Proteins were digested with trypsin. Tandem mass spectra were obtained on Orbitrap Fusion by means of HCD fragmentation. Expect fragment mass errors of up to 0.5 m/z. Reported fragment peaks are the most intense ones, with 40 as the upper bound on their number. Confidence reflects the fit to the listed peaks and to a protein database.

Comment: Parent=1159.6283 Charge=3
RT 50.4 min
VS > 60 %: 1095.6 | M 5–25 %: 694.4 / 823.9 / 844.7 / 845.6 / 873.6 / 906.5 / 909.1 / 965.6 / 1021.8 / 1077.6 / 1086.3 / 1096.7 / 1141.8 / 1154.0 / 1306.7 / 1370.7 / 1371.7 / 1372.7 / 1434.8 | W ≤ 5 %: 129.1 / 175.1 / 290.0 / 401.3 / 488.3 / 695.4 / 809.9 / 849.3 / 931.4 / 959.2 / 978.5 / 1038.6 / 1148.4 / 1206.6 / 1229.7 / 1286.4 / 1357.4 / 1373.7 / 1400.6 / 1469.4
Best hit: AAAQPHRFVGINQAGQVALLQTQGNPDGHVILR 0.90
Mods: none
Chemical formula: C152H246N50O44
Calculated monoisotopic mass: 3475.8549 Da
Intensity explained: 61%
Bonds covered: 12 of 32
Peak annotations: 1095.6 is b32-18^3, 873.6 is b17^2, 1154.0 is p-18^3, 909.1 is b18^2, 965.6 is b19^2, 1434.8 is y13, 823.9 is b16^2, 1077.6 is y10, 1306.7 is y12, 1086.3 is b21^2, 906.5 is y8, 694.4 is y6, 175.1 is y1, 978.5 is b9, 1286.4 is b25^2, 401.3 is y3, 695.4 is y6 isotope